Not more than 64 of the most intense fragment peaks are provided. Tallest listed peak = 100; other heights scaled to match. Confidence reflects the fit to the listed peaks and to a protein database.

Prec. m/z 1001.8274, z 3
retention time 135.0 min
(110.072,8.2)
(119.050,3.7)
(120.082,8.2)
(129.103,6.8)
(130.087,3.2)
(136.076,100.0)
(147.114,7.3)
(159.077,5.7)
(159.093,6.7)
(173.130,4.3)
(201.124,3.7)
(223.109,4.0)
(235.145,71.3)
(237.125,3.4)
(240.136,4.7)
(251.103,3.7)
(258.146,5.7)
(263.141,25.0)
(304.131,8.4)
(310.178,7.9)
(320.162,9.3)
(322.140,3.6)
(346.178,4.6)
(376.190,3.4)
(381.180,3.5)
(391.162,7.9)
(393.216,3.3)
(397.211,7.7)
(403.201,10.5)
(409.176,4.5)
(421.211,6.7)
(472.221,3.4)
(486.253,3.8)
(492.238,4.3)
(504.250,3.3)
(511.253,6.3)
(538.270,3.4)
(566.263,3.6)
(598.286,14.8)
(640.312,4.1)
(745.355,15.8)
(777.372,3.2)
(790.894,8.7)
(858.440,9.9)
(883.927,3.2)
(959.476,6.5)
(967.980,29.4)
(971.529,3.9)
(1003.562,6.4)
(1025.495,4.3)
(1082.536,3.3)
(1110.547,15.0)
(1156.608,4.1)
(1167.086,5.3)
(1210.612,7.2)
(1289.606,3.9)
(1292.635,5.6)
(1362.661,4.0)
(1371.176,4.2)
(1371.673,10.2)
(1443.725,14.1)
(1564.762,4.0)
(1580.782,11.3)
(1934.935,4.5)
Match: YVGTYSIGLDPAWHGTENALLFSNSYK
Estimated confidence: 99%
Formula: C139H199N33O42
Calculated mass: 3002.4450 Da
Precursor mass error: +5.1 ppm
Intensity explained: 87%
Protein match: V-type proton ATPase subunit a (VPH1, Q59R99)
Residues: 504-530
Observed mass: 3002.460 Da
Residues whose order the peaks leave open: Y1-V2, G8-L9, P11-A12, G15-E17, N18-A19
Assigned peaks:
imm H	110.072
imm F	120.082
y1-H2O	129.103
y1-NH3	130.087
imm Y	136.076
y1	147.114
int GT	159.077
imm W	159.093
int SI-CO	173.130
int SI	201.124
int YS-CO	223.109
a2	235.145
int VGT-H2O	240.136
int YS	251.103
int VGT	258.146
b2	263.141
int GTY-H2O	304.131
y2	310.178
b3	320.162
int GTY	322.140
a4	393.216
y3	397.211
b4-H2O	403.201
int GTYS	409.176
b4	421.211
int PAWH	492.238
y4	511.253
b5-H2O	566.263
y5	598.286
y6	745.355
y14^2+	790.894
y7	858.440
y15^2+	883.927
y17^2+	967.980
y8	971.529
y18^2+	1025.495
y20^2+	1110.547
y10	1156.608
y21^2+	1167.086
y22^2+	1210.612
y25-NH3^2+	1362.661
y25^2+	1371.176
y25^2+ iso1	1371.673
y13	1443.725
y14	1580.782
y17	1934.935

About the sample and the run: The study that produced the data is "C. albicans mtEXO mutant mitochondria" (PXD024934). The sample derives from Candida albicans. Sample details: material: isolated mitochondria; extract: FASP trypsin digest. Proteins were subjected to digestion with trypsin. The instrument was LTQ Orbitrap Elite, and the fragmentation method was HCD.